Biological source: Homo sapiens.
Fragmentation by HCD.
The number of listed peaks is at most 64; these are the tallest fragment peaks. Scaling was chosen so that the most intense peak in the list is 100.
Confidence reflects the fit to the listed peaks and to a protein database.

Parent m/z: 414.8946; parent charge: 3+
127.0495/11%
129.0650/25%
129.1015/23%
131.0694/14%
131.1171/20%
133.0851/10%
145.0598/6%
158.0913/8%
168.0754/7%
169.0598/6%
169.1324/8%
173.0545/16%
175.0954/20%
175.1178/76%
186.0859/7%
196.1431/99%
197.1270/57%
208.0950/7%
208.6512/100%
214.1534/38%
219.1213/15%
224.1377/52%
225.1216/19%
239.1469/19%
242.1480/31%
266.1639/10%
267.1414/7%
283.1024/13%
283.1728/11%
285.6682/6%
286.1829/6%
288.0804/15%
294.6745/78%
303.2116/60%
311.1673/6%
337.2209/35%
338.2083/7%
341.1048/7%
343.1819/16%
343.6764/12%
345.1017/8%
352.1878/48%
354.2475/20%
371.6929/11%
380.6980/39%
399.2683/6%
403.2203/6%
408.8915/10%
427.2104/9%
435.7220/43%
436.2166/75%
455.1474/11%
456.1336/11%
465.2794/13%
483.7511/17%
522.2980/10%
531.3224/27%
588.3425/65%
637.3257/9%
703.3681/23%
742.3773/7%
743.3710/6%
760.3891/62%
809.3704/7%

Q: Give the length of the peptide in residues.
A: 11 amino acid residues.

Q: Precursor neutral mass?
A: 1241.662 Da. Working: subtract the proton mass 1.00728 from the m/z, then multiply by 3.

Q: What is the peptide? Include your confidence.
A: QILQGN[Deamidated]GDLKR (0.99)

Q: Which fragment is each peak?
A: GN[Deamidated]-CO internal = 145.06; y(1)-NH3 = 158.09; GN[Deamidated] internal = 173.05; y(1) = 175.12; QG internal = 186.09; y(3)^2 = 208.65; a(2) = 214.15; b(2)-H2O = 224.14; b(2)-NH3 = 225.12; b(2) = 242.15; y(4)^2 = 266.16; y(5)-H2O^2 = 285.67; y(2)-NH3 = 286.18; N[Deamidated]GD internal = 288.08; y(5)^2 = 294.67; y(2) = 303.21; b(3)-H2O = 337.22; b(3)-NH3 = 338.21; y(6)-H2O^2 = 343.18; y(6)-NH3^2 = 343.68; GN[Deamidated]GD internal = 345.10; y(6)^2 = 352.19; y(7)-H2O^2 = 371.69; y(7)^2 = 380.70; y(3)-NH3 = 399.27; parent-H2O^3 = 408.89; y(8)-H2O^2 = 435.72; y(8)-NH3^2 = 436.22; b(4)-H2O = 465.28; b(5)-H2O = 522.30; y(4) = 531.32; y(5) = 588.34; b(6)-H2O = 637.33; y(6) = 703.37; y(7)-H2O = 742.38; y(7) = 760.39; b(8)-H2O = 809.37

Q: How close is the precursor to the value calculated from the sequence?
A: The mass error is -8.7 ppm, as the calculated m/z is 414.8982.